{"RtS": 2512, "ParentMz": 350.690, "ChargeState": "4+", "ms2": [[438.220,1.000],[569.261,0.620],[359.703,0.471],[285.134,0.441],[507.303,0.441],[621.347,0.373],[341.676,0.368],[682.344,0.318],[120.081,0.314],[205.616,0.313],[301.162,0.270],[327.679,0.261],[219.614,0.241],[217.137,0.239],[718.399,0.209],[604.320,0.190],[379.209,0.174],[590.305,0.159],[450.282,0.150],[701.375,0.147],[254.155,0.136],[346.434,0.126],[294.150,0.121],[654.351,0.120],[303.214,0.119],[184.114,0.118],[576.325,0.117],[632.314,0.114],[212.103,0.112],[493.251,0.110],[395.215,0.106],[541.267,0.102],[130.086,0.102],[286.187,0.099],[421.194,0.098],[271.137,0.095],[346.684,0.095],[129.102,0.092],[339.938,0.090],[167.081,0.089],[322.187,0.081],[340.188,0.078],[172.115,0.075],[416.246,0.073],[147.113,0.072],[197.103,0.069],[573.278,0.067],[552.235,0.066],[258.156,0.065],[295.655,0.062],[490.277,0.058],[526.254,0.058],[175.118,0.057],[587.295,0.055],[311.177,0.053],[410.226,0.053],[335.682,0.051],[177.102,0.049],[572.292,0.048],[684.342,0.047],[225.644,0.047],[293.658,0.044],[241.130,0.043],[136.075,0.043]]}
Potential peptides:
- [Carbamyl]-TRHMLPNGFRK	90%
Modified residues: carbamylation on the N-terminus | Formula: C60H98N22O15S | Theoretical neutral mass: 1398.7303 Da | Matched intensity: 70% | Protein: 60S ribosomal protein L32 (LOC113505587, A0A7E5WVI9) | Protein positions: 65-75 | Measured neutral mass: 1398.731 Da | Order not fixed by the main ion series: T1-R2
Peak assignments: 147.113 -> y1 +K; 303.214 -> y2 +R; 450.282 -> y3 +F; 225.644 -> y3++; 507.303 -> y4 +G; 254.155 -> y4++; 621.347 -> y5 +N; 311.177 -> y5++; 718.399 -> y6 +P; 359.703 -> y6++; 416.246 -> y7++ +L; 301.162 -> b2 +[Carbamyl]-TR; 438.220 -> b3 +H; 219.614 -> b3++; 569.261 -> b4 +M; 285.134 -> b4++; 682.344 -> b5 +L; 341.676 -> b5++; 129.102 -> y1-H2O; 130.086 -> y1-NH3; 286.187 -> y2-NH3; 490.277 -> y4-NH3; 604.320 -> y5-NH3; 701.375 -> y6-NH3; 421.194 -> b3-NH3; 552.235 -> b4-NH3; 410.226 -> a3; 541.267 -> a4; 654.351 -> a5; 346.434 -> precursor-NH3++++; 212.103 -> internal-PN; 572.292 -> internal-PNGFR; 120.081 -> Imm-F; 346.684 -> precursor-NH3++++ iso1

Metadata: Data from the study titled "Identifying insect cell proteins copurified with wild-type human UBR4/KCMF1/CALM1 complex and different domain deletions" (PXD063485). Sample: Trichoplusia ni. The sample: strain: High Five cells; material: purified recombinant human UBR4/KCMF1/CALM1 complex with copurified insect proteins; extract: HisTrap affinity and size-exclusion purification. Proteins were proteolysed with trypsin. Acquisition: HCD on Orbitrap Exploris 480.